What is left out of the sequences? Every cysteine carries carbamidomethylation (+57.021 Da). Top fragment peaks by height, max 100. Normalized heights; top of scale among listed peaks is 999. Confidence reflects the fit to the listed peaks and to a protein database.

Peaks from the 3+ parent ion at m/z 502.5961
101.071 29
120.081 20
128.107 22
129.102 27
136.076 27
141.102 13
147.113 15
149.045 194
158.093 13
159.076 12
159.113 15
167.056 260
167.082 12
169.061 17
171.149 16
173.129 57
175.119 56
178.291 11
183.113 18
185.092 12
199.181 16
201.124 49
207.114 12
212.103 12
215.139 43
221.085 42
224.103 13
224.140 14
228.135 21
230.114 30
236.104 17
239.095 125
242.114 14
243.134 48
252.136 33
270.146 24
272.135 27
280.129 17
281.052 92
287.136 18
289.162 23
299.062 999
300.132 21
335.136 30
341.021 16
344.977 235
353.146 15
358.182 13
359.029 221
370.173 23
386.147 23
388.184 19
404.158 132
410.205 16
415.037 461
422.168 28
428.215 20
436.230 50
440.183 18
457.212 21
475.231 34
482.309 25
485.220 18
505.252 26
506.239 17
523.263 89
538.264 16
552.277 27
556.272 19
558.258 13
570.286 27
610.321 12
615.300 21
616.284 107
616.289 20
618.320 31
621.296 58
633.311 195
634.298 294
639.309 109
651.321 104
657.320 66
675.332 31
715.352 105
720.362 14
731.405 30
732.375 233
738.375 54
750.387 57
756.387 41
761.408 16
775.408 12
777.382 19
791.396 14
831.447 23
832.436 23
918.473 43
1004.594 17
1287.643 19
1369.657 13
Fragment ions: -
Assignment: unknown
Precursor neutral mass: 1504.766 Da

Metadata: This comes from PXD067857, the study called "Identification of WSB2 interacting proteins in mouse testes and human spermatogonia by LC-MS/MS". Species in the dataset: Homo sapiens and Mus musculus. The protease here was trypsin. Instrument | Orbitrap Fusion Lumos. Charge deconvolution was applied to those fragments whose charge was readable.